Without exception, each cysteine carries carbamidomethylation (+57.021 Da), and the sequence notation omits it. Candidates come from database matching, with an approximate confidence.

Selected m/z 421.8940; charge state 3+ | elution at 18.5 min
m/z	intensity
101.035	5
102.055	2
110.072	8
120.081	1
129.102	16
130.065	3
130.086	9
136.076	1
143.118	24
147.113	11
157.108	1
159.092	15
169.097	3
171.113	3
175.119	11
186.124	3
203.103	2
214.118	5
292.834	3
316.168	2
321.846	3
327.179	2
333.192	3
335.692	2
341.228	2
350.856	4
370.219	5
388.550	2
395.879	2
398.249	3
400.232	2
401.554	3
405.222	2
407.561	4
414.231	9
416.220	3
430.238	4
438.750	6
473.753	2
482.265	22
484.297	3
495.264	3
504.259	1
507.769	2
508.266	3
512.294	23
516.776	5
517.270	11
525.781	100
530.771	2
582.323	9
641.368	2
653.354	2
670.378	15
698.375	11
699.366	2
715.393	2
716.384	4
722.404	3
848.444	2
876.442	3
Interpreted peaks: 175.119 y1 +R, 512.294 y4 +SHL, 370.219 y6++ +AR, 438.750 y7++ +H, 482.265 y8++ +S, 321.846 y8+++, 525.781 y9++ +S, 350.856 y9+++, 582.323 y10++ +L, 388.550 y10+++, 101.035 b1 +[Carbamyl]-G, 214.118 b2 +L, 157.108 y1-H2O, 495.264 y4-NH3, 722.404 y6-NH3, 430.238 y7-NH3++, 473.753 y8-NH3++, 516.776 y9-H2O++, 517.270 y9-NH3++, 186.124 a2, 416.220 precursor-NH3+++, 110.072 imm(H)
Proposed peptide: [Carbamyl]-GLSSHARSHLR
Confidence in the match: almost certain
Protein: Protein Wiz (WIZ, O95785); Order not fixed by the main ion series: A6-R7, S8-L10

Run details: The sample derives from Homo sapiens. Experimental condition: strain: U2OS; treatment: hydroxyurea; time: 24 h; extract: His10-SUMO-2 conjugate purification (denaturing). Peptides were produced with trypsin as the protease. Peptide fragmentation: HCD.